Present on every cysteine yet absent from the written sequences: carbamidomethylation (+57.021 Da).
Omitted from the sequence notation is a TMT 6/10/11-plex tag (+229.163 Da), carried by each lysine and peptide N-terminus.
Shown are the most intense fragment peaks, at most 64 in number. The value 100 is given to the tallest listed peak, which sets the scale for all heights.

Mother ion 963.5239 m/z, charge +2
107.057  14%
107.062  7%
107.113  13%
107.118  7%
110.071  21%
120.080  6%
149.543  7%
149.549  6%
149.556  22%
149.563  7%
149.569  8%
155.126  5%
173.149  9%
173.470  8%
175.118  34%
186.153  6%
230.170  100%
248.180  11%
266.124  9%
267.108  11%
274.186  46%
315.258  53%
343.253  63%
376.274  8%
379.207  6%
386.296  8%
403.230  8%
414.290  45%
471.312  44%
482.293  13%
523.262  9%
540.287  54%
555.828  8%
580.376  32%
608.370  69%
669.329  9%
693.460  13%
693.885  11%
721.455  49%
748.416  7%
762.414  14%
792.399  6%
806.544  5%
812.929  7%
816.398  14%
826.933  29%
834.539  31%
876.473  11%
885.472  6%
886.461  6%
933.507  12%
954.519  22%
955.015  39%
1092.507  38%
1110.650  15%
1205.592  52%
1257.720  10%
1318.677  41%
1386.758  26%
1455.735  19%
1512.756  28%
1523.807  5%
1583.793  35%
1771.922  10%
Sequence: IAGHLIEFFEHEVR
ID confidence: confident, 99%
Lower-ranked matches: none in contention
Modified residues: only the fixed ones | Error: -1.5 ppm | Bond coverage: 13 of 13 | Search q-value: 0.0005 | Protein's organism: Chaetomium thermophilum | Observed mass: 1925.033 Da
Assigned peaks:
imm. H	110.071
imm. F	120.080
y1	175.118
cleaved tag	230.170
internal AGH	266.124
internal EH	267.108
y2	274.186
a1	315.258
b1	343.253
internal AGHL	379.207
a2	386.296
y3	403.230
b2	414.290
b3	471.312
b7²⁺	482.293
y4-NH3	523.262
y4	540.287
b8²⁺	555.828
a4	580.376
b4	608.370
y5	669.329
a5	693.460
b10²⁺	693.885
b5	721.455
b11²⁺	762.414
y13²⁺	792.399
a6	806.544
y6	816.398
b12²⁺	826.933
b6	834.539
b13²⁺	876.473
precursor-H2O²⁺	954.519
precursor-NH3²⁺	955.015
y8	1092.507
b8	1110.650
y9	1205.592
b9	1257.720
y10	1318.677
b10	1386.758
y11	1455.735
y12	1512.756
b11	1523.807
y13	1583.793

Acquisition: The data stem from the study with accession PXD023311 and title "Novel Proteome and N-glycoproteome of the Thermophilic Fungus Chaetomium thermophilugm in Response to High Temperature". The sample under study is from Thermochaetoides thermophila. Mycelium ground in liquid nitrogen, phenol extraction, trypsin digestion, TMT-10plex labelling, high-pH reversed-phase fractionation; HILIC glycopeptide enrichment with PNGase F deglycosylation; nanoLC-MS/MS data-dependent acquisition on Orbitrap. Sample conditions: strain: CGMCC 3.17990; material: mycelium; medium: CCM medium; time: 3 days growth; temperature: 30, 50 and 55 °C mixed in one TMT set; fraction: 5. Cleavage enzyme: trypsin. The mass spectrometer used was Q Exactive Plus, with HCD as the fragmentation method.